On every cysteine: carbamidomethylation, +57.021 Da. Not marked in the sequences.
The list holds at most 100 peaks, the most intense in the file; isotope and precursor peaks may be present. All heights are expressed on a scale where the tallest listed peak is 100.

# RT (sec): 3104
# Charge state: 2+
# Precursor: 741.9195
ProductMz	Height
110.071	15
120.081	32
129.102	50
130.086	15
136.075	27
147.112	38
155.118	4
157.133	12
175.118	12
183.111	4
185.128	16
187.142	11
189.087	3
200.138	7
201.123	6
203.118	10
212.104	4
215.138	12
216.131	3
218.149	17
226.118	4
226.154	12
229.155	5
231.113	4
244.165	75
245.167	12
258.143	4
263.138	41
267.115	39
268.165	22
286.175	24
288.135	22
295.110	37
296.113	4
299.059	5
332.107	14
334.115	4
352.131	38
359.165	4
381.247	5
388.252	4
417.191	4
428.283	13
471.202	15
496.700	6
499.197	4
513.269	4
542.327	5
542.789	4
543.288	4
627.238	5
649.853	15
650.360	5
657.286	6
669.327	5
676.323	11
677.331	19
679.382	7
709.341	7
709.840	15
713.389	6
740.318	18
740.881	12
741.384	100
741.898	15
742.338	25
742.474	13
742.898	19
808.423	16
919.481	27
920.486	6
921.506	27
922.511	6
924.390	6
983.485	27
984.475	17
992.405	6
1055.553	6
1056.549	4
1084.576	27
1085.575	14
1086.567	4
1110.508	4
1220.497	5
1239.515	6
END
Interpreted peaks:
* 147.11 = y1
* 218.15 = y2
* 428.28 = y4
* 542.33 = y5
* 679.38 = y6
* 808.42 = y7
* 921.51 = y8
* 1084.58 = y9
* 542.79 = y9 2+
* 649.85 = y11 2+
* 185.13 = b2
* 286.18 = b3
* 1055.55 = b9
* 129.10 = y1-H2O
* 130.09 = y1-NH3
* 200.14 = y2-H2O
* 201.12 = y2-NH3
* 268.17 = b3-H2O
* 381.25 = b4-H2O
* 157.13 = a2
* 110.07 = imm. H
* 136.08 = imm. Y
* 543.29 = y9 2+ M+1
* 650.36 = y11 2+ M+1
* 922.51 = y8 M+1
* 1056.55 = b9 M+1
* 1085.58 = y9 M+1
Best candidate: LATIYLEHNPIAK
Match confidence: 99%
PTMs: none
Mass error: +0.2 ppm
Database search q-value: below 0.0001
Organism: Nasonia vitripennis
Neutral mass: 1481.824 Da
Residues the ladder does not order: L1-A2, P10-I11

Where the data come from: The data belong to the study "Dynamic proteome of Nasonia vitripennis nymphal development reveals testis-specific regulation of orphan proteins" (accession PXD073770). The sample material stems from Nasonia vitripennis. The proteins were cleaved with trypsin. For these measurements the instrument was Q Exactive HF.